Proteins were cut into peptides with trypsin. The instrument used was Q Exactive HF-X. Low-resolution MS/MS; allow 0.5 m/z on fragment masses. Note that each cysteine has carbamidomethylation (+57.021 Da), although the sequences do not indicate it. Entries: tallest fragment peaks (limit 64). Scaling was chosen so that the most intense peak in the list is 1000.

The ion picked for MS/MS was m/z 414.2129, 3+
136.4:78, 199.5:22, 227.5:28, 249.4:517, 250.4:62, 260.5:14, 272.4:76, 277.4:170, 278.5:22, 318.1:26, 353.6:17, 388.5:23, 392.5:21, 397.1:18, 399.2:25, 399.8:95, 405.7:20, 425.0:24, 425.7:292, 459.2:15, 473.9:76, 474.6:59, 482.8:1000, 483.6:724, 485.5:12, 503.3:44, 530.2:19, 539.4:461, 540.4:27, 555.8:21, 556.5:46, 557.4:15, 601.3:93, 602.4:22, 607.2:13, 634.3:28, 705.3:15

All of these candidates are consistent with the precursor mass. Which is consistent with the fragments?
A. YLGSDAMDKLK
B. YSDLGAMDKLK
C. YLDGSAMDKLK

YLDGSAMDKLK, labeled C. Looking at matched b and y ions, we get 11 for A, 9 for B and 14 for C.

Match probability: 99%
Explained peaks: {"y9++": 482.8, "a2": 249.4, "y10++": 539.4, "y8++": 425.7, "b2": 277.4, "y4": 503.3, "y5": 634.3, "y5++": 318.1, "b3": 392.5}